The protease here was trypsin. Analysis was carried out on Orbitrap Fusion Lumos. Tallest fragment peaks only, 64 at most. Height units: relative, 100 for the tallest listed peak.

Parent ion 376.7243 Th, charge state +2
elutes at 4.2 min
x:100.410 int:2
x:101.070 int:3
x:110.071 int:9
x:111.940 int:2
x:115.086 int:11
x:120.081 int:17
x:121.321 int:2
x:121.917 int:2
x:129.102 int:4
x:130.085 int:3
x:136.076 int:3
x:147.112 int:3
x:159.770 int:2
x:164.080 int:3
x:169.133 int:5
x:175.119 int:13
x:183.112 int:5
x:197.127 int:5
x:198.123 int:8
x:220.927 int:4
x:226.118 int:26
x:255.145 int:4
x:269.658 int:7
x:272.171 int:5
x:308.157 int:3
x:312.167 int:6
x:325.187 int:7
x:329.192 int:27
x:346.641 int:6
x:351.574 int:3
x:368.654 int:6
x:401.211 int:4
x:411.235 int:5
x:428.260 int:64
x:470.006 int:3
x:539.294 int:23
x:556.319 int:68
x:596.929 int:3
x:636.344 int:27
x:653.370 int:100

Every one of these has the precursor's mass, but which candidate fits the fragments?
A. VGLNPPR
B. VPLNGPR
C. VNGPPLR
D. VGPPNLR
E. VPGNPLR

Choose B, VPLNGPR. Looking at matched b and y ions, we get 3 for A, 6 for B, 2 for C, 2 for D and 4 for E.

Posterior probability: 95%
Explained peaks: 175.119 y1; 272.171 y2; 329.192 y3; 556.319 y5; 653.370 y6; 197.127 b2; 255.145 y2-NH3; 312.167 y3-NH3; 539.294 y5-NH3; 636.344 y6-NH3; 169.133 a2; 325.187 PLN internal